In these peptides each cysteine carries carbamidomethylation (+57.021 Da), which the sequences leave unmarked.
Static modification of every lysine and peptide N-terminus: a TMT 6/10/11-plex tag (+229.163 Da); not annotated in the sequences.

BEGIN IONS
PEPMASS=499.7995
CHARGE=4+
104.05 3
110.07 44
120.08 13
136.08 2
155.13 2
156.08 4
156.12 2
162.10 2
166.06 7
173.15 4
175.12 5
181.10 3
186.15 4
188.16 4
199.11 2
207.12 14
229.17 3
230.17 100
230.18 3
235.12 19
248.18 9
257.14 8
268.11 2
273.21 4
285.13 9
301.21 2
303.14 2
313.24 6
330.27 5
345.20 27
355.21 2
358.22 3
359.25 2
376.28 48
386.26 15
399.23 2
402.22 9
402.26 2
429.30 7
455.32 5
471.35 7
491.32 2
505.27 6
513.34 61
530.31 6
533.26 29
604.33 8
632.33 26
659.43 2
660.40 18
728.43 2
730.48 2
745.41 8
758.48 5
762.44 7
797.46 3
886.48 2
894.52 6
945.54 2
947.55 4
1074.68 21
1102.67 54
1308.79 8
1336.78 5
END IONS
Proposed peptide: N[+0.9840]GMVLKPHFHK
Match probability: 99%
Alternatives: -
Modifications: deamidation on N1 | Formula: C84[13C]12H153N20[15N]3O20S | Calculated mass: 1995.1697 Da | Mass error: -0.4 ppm | Explained intensity: 80% | Bond coverage: 10 of 10 | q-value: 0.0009 | Protein match: Large ribosomal subunit protein eL13 (RPL13, P26373) | Observed mass: 1995.169 Da | Stretches of unproven order: none
Fragment annotation:
ion	m/z
y1	376.28
y2	513.34
y3	660.40
y4	797.46
y4 2+	399.23
y5	894.52
b1	345.20
b2	402.22
b3	533.26
b4	632.33
b5	745.41
b6	1102.67
b8	1336.78
y1-NH3	359.25
a3	505.27
a4	604.33
a6	1074.68
a8	1308.79
internal-PH-CO	207.12
internal-PH	235.12
internal-HF-CO	257.14
internal-HF	285.13
internal-KP	455.32
internal-LK	471.35
imm(M)	104.05
imm(H)	110.07
imm(F)	120.08
cleaved tag	230.17

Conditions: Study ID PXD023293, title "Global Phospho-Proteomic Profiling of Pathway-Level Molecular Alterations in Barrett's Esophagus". The sample comes from Homo sapiens. Digested with trypsin. Instrument | Q Exactive HF-X. Note that fragments of known charge are reported as if singly charged.